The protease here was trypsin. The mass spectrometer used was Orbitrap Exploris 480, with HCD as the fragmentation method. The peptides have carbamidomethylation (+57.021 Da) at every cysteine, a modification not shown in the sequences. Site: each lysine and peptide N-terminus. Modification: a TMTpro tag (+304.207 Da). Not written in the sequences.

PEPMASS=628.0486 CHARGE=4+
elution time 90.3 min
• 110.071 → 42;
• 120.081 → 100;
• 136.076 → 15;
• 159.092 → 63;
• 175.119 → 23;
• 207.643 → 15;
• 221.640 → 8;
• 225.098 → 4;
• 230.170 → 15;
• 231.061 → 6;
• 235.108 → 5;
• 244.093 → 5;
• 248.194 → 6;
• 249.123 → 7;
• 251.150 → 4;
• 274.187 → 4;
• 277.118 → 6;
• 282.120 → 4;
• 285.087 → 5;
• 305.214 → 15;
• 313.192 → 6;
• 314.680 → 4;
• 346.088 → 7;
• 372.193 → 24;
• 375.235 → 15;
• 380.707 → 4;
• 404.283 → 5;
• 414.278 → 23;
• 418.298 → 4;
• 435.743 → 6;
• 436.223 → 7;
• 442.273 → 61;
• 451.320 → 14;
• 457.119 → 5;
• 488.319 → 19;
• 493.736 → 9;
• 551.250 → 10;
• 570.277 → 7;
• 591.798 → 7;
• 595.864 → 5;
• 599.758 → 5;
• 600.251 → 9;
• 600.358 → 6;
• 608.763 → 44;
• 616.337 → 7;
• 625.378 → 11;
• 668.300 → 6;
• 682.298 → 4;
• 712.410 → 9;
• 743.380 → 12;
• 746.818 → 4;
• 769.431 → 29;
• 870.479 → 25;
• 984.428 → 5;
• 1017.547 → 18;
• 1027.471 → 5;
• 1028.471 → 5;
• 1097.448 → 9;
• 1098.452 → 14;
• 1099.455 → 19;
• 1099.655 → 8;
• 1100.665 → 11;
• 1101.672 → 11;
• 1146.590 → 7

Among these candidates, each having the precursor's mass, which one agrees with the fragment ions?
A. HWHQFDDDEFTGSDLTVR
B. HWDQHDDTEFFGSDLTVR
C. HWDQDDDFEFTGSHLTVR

C: HWDQDDDFEFTGSHLTVR. b and y ions matched in the spectrum: 7 for A, 10 for B and 23 for C.

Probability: 99%
Labelled peaks:
110.071 → immonium H
120.081 → immonium F
159.092 → immonium W
175.119 → y1+
221.640 → b1++
225.098 → internal SH
231.061 → internal DD
244.093 → internal DQ
249.123 → internal FT
251.150 → internal HL
274.187 → y2+
277.118 → internal FE
282.120 → internal GSH
305.214 → cleaved tag
313.192 → y5++
314.680 → b2++
346.088 → internal DDD
372.193 → b3++
375.235 → y3+
414.278 → a1+
435.743 → y8++
436.223 → b4++
442.273 → b1+
488.319 → y4+
493.736 → b5++
551.250 → b6++
599.758 → b7-H2O++
600.251 → b7-NH3++
600.358 → a2+
608.763 → b7++
625.378 → y5+
682.298 → b8++
712.410 → y6+
743.380 → b3+
746.818 → b9++
769.431 → y7+
870.479 → y8+
1017.547 → y9+
1146.590 → y10+